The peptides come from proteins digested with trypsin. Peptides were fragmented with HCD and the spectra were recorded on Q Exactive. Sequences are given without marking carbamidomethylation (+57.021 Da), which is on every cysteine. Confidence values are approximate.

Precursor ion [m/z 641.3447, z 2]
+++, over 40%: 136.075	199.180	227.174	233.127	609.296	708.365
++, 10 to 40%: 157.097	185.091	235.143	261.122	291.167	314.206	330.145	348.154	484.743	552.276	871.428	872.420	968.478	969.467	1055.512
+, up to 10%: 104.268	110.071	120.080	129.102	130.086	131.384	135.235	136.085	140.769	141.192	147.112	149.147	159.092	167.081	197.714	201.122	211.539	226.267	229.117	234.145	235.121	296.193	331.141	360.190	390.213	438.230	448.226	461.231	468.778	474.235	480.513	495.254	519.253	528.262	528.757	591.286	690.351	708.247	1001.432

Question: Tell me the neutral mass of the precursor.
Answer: The value is 1280.675 Da, the product of (m/z − 1.00728) and 2.

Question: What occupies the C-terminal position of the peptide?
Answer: Lysine, written K.

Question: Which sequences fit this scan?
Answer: LLSPYVGGGFGSK
Certainty: 0.99

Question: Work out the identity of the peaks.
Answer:
120.080 imm(F)
129.102 y1-H2O
130.086 y1-NH3
136.075 imm(Y)
147.112 y1
157.097 int(VG)
167.081 int(SP-H2O)
185.091 int(SP)
199.180 a2
201.122 int(LS)
227.174 b2
233.127 int(PY-CO)
234.145 y2
261.122 int(PY)
291.167 y3
296.193 b3-H2O
314.206 b3
330.145 int(SPY-H2O)
348.154 int(SPY)
360.190 int(PYV)
438.230 y4
474.235 int(PYVGG)
484.743 y10²⁺
495.254 y5
519.253 y11-H2O²⁺
528.262 y11²⁺
552.276 y6
591.286 y7-H2O
609.296 y7
690.351 y8-H2O
708.365 y8
871.428 y9
968.478 y10
1055.512 y11

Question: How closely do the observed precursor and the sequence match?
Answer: Theoretical m/z = 641.3455, thus error = -1.3 ppm.